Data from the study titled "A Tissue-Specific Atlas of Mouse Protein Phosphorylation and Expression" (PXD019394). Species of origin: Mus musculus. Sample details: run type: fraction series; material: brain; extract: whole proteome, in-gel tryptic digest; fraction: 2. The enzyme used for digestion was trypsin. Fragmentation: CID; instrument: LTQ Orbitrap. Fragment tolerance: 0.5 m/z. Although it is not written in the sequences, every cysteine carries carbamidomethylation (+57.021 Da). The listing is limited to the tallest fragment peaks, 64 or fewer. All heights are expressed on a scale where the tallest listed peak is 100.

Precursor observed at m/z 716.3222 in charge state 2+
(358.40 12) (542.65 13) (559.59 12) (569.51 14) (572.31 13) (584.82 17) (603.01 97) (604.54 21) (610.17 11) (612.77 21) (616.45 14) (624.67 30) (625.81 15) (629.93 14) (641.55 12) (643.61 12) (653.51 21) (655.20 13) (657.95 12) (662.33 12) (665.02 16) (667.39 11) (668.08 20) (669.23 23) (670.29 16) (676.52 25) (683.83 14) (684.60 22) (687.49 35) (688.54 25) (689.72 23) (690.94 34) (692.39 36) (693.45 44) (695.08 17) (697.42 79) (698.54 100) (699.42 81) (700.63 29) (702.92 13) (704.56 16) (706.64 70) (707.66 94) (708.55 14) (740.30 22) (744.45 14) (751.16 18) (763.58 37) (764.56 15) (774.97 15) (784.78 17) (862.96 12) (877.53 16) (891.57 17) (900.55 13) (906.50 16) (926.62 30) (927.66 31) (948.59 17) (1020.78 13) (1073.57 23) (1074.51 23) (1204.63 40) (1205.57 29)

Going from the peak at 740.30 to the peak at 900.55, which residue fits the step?
The spacing comes out at 160.25. That corresponds to cysteine (C) with carbamidomethylation, residue mass 160.03.

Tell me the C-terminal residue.
Lysine (K).

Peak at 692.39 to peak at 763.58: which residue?
That is a gap of 71.19, so it matches alanine (A) (residue mass 71.04).

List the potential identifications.
1. NIMM[Oxidation]YACVNATK | probable
2. NIM[Oxidation]MYACVNATK | outside chance
Localization is not certain.

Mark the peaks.
| m/z | ion |
|---|---|
| 603.01 | y10++ |
| 669.23 | b5 |
| 692.39 | y6 |
| 707.66 | prec-H2O++ |
| 740.30 | b6 |
| 763.58 | y7 |
| 764.56 | y7 M+1 |
| 900.55 | b7 |
| 926.62 | y8 |
| 1073.57 | y9 |
| 1204.63 | y10 |
| 1205.57 | y10 M+1 |

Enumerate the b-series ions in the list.
b5, b6 and b7.

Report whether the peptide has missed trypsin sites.
No.